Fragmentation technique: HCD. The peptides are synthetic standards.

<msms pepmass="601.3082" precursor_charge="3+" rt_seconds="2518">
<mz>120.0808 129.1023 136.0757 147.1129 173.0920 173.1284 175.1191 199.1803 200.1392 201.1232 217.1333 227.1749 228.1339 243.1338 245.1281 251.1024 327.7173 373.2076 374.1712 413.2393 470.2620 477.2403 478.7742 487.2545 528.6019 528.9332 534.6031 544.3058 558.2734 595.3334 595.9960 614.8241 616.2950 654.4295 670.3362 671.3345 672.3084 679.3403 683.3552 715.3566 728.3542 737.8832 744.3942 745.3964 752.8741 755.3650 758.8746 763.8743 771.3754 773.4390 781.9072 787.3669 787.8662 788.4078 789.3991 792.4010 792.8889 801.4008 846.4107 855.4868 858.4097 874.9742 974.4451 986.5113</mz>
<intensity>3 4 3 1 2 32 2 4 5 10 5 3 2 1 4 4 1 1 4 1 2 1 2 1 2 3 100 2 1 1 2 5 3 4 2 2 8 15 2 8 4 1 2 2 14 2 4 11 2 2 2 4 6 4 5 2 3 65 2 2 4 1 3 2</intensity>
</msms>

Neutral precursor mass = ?
The expression (m/z − 1.00728) × 3 evaluates to 1800.903 Da.

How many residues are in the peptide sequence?
A total of 15 residues.

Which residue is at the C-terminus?
R = arginine.

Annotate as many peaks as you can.
F immonium at 120.08, Y immonium at 136.08, a2 at 173.13, y1 at 175.12, b2 at 201.12, internal PF-CO at 217.13, internal EL at 243.13, internal PF at 245.13, internal PFE at 374.17, internal LPFE at 487.25, y13 3+ at 534.60, y9 2+ at 558.27, y10 2+ at 614.82, internal PFELE at 616.30, y11-H2O 2+ at 670.34, y5 at 672.31, y11 2+ at 679.34, internal PFELEK at 744.39, y12 2+ at 752.87, y6 at 771.38, y13-H2O 2+ at 792.40, y13-NH3 2+ at 792.89, y13 2+ at 801.40, y7 at 858.41, y8 at 986.51

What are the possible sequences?
SLPFELEKSVGNYYR
Confidence: very high, 99%
Other possibilities: none found